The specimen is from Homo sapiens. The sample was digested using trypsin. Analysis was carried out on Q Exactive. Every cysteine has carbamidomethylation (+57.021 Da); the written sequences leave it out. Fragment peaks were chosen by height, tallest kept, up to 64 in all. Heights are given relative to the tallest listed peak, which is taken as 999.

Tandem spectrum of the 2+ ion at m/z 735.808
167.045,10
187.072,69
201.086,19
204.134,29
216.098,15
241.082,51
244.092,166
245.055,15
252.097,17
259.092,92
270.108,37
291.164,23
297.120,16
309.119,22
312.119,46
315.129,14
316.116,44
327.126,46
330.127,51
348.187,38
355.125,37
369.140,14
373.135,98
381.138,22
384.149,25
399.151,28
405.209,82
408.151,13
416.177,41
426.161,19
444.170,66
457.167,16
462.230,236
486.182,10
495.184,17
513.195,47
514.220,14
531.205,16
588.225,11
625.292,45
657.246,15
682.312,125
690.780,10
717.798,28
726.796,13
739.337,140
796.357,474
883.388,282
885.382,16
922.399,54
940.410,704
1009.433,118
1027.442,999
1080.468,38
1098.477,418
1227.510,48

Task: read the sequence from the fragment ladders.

Given a precursor m/z of 735.808 and a charge of 2+, the neutral mass equals 1469.601 Da.

The y-ion series, read from the C-terminus, with a start of 19.018 (water plus a proton):
y2 204.134: +185.116 = a gap that fits G + K (order open)
y3 291.164: +87.030 = S
y4 348.187: +57.023 = G
y5 405.209: +57.022 = G
y6 462.230: +57.021 = G
y7 625.292: +163.062 = Y
y8 682.312: +57.020 = G
y9 739.337: +57.025 = G
y10 796.357: +57.020 = G
y11 883.388: +87.031 = S
y12 940.410: +57.022 = G
y13 1027.442: +87.032 = S
y14 1098.477: +71.035 = A
y15 1227.510: +129.033 = E
From the last y ion to the whole peptide (MH+): 243.10 = a gap that fits D + Q, or E + N, or G + W (order open)

b series, read from the N-terminus, beginning at a proton (1.007):
b ion 244.092: +243.085 = a gap that fits D + Q, or E + N, or G + W (order open)
b ion 373.135: +129.043 = E
b ion 444.170: +71.035 = A
b ion 531.205: +87.035 = S
b ion 588.225: +57.020 = G

That gives [gap 243.085]EASGSGGGYGGGS[gap 185.116]; these steps do not settle the rest.

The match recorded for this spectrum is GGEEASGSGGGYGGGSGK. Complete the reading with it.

Gap 243.085 -> GGE (243.086)
Gap 185.116 -> GK (185.116)
Total: 1469.602 Da calculated, 1469.601 Da from the precursor.

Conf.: 99%
Ions assigned:
m/z 187.072: int(GE)
m/z 201.086: int(EA)
m/z 204.134: y_2
m/z 216.098: a_3
m/z 241.082: int(EE-H2O)
m/z 244.092: b_3
m/z 259.092: int(EE)
m/z 291.164: y_3
m/z 312.119: int(EEA-H2O)
m/z 316.116: int(GEE)
m/z 330.127: int(EEA)
m/z 348.187: y_4
m/z 355.125: b_4-H2O
m/z 373.135: b_4
m/z 405.209: y_5
m/z 416.177: a_5
m/z 426.161: b_5-H2O
m/z 444.170: b_5
m/z 462.230: y_6
m/z 513.195: b_6-H2O
m/z 514.220: y_13++
m/z 531.205: b_6
m/z 588.225: b_7
m/z 625.292: y_7
m/z 657.246: b_8-H2O
m/z 682.312: y_8
m/z 726.796: precursor-H2O++
m/z 739.337: y_9
m/z 796.357: y_10
m/z 883.388: y_11
m/z 922.399: y_12-H2O
m/z 940.410: y_12
m/z 1009.433: y_13-H2O
m/z 1027.442: y_13
m/z 1080.468: y_14-H2O
m/z 1098.477: y_14
m/z 1227.510: y_15